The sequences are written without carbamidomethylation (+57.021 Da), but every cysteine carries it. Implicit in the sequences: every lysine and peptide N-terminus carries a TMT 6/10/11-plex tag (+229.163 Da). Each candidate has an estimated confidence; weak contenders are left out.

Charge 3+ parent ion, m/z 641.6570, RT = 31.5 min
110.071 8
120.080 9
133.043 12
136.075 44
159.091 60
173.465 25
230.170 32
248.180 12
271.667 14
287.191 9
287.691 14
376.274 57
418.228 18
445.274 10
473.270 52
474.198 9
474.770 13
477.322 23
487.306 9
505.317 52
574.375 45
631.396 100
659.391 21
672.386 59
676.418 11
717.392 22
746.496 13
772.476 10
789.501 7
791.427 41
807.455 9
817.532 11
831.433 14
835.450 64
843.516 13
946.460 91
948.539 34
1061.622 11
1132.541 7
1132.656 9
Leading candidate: GWPFNDWCGPTK
Reliability: 99%
Next best: none in contention
PTMs: only the fixed ones
Formula: C84[13C]8H129N19[15N]2O22S
Explained intensity: 57%
Bonds covered: 10 of 11
Protein: Beta-hexosaminidase (CTHT_0057690, G0SCL8)
Species: Chaetomium thermophilum
Precursor neutral mass: 1921.949 Da
Ion assignments:
imm. F	120.080
imm. C(cam)	133.043
imm. W	159.091
cleaved tag	230.170
b1	287.191
y3^2	287.691
y1	376.274
a2	445.274
b2	473.270
int PFND	474.198
y2	477.322
y3	574.375
y4	631.396
b4	717.392
y5	791.427
b5	831.433
b6	946.460
b7	1132.541

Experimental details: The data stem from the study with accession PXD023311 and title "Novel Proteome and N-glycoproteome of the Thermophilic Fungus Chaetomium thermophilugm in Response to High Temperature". Species of origin: Thermochaetoides thermophila. Sample details: strain: CGMCC 3.17990; material: mycelium; medium: CCM medium; time: 3 days growth; temperature: 30, 50 and 55 °C mixed in one TMT set; fraction: 18. Enzyme: trypsin. Precursors were fragmented using HCD; instrument: Q Exactive Plus.